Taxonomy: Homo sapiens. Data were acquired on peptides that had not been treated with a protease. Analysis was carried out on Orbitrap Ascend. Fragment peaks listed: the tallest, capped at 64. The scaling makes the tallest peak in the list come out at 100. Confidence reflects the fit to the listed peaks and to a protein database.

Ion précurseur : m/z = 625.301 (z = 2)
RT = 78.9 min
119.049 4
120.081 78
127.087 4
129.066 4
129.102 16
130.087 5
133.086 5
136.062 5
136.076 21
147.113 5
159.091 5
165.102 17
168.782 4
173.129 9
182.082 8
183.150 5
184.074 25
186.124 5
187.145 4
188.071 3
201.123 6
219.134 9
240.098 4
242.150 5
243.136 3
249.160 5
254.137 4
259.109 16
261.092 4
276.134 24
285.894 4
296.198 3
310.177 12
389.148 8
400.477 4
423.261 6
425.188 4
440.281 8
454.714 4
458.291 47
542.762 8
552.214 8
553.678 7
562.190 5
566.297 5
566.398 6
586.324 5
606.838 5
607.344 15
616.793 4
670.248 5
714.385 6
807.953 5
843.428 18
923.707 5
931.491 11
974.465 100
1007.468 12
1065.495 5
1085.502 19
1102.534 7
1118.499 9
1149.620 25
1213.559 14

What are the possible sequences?
FQMEQYIYK (confidence 99%)

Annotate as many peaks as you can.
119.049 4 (unassigned)
120.081 78 (F immonium)
127.087 4 (unassigned)
129.066 4 (unassigned)
129.102 16 (y1-H2O)
130.087 5 (y1-NH3)
133.086 5 (unassigned)
136.062 5 (unassigned)
136.076 21 (Y immonium)
147.113 5 (y1)
159.091 5 (unassigned)
165.102 17 (unassigned)
168.782 4 (unassigned)
173.129 9 (unassigned)
182.082 8 (unassigned)
183.150 5 (unassigned)
184.074 25 (unassigned)
186.124 5 (unassigned)
187.145 4 (unassigned)
188.071 3 (unassigned)
201.123 6 (unassigned)
219.134 9 (unassigned)
240.098 4 (unassigned)
242.150 5 (unassigned)
243.136 3 (unassigned)
249.160 5 (unassigned)
254.137 4 (unassigned)
259.109 16 (b2-NH3)
261.092 4 (int(ME))
276.134 24 (b2)
285.894 4 (unassigned)
296.198 3 (unassigned)
310.177 12 (y2)
389.148 8 (int(QME))
400.477 4 (unassigned)
423.261 6 (y3)
425.188 4 (unassigned)
440.281 8 (unassigned)
454.714 4 (unassigned)
458.291 47 (unassigned)
542.762 8 (y8-H2O 2+)
552.214 8 (int(MEQY))
553.678 7 (unassigned)
562.190 5 (unassigned)
566.297 5 (unassigned)
566.398 6 (unassigned)
586.324 5 (y4)
606.838 5 (unassigned)
607.344 15 (unassigned)
616.793 4 (p-NH3 2+)
670.248 5 (unassigned)
714.385 6 (y5)
807.953 5 (unassigned)
843.428 18 (y6)
923.707 5 (unassigned)
931.491 11 (unassigned)
974.465 100 (y7)
1007.468 12 (unassigned)
1065.495 5 (unassigned)
1085.502 19 (y8-NH3)
1102.534 7 (y8)
1118.499 9 (unassigned)
1149.620 25 (unassigned)
1213.559 14 (unassigned)

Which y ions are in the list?
y1, y2, y3, y4, y5, y6, y7 and y8.

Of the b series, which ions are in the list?
b2.

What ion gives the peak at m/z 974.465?
m/z 974.465, ion y7, the last 7 residues (MEQYIYK), charge 1+.

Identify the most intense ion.
Ion y7 is the peak at m/z 974.465: the last 7 residues (MEQYIYK), charge 1+.